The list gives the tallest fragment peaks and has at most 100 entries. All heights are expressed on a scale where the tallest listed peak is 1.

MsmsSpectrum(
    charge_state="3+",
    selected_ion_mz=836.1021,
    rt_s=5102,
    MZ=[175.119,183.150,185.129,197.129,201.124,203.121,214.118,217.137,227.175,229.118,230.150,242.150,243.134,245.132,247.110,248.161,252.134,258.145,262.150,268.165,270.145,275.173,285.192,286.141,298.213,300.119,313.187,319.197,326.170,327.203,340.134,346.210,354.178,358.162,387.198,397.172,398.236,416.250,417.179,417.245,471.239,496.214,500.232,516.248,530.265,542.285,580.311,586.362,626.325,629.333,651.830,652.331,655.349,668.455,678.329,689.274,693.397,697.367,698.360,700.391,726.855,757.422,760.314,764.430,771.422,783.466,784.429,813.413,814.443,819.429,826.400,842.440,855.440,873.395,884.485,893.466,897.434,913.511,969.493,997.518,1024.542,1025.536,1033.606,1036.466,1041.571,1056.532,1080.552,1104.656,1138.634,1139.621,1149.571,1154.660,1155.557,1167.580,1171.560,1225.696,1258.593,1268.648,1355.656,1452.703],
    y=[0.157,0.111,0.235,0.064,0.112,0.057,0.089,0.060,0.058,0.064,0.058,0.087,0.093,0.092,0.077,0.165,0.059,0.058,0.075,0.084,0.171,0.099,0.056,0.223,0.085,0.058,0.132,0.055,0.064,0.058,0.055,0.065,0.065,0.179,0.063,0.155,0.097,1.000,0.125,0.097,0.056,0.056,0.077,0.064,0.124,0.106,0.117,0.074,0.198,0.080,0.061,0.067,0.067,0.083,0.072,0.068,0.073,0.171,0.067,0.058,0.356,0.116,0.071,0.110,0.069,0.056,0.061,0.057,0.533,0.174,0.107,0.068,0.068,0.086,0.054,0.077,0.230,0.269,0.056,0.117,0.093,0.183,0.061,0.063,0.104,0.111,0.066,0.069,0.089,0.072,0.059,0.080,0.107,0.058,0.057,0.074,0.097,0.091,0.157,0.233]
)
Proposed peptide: no confident match
Precursor neutral mass: 2505.284 Da

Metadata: The biological source of the sample is Hyphomicrobium sp. MC8b. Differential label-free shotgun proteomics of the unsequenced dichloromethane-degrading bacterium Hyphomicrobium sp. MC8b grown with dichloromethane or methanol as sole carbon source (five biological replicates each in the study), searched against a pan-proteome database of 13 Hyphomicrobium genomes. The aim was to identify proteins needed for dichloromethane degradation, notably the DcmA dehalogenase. enzyme=trypsin. Acquisition was done on Q Exactive HF.